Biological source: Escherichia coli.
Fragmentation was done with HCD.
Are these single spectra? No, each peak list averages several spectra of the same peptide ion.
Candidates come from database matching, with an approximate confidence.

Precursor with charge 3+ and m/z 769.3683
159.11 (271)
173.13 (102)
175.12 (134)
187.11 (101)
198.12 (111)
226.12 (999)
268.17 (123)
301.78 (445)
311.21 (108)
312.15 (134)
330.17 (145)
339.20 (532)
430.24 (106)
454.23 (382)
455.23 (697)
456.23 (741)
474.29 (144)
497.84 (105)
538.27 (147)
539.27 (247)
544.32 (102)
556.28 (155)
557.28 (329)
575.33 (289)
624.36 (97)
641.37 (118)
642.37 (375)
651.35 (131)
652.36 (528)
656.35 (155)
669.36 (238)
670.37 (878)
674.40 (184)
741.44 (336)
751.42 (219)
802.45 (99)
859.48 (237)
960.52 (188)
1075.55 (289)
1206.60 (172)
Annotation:
y1	175.12
y3	474.29
y4	575.33
y5	674.40
y6	802.45
y7	859.48
y8	960.52
y9	1075.55
y10	1206.60
b2	187.11
a2	159.11
Interpretation: SVDNGPMAQSLMDTGQVTWLR (confidence 99%)
PTMs: none; Share of listed intensity explained: 19%; Protein match: Ribosomal RNA large subunit methyltransferase M (rlmM, P0ADR6); Location: 238-258; Protein's organism: Escherichia coli; Order taken from the database: S1-V2, D3-L11, W19-L20